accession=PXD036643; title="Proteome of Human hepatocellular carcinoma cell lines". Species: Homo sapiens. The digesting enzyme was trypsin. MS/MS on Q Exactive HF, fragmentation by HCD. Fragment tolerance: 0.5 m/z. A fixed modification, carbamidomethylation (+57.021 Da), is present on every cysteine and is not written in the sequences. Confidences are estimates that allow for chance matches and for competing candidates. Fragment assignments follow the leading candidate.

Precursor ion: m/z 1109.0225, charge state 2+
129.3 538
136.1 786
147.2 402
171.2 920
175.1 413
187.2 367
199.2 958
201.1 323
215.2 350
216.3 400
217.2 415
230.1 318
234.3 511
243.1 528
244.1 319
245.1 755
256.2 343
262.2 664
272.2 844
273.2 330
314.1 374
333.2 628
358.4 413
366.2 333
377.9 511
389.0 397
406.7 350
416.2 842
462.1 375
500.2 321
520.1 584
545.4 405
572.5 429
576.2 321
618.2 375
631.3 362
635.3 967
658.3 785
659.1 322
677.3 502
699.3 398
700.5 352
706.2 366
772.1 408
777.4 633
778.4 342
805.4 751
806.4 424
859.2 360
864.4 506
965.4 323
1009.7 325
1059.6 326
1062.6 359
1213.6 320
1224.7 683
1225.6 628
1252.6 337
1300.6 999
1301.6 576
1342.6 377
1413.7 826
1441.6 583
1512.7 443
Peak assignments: no ion series assigned
Peptide call: unassigned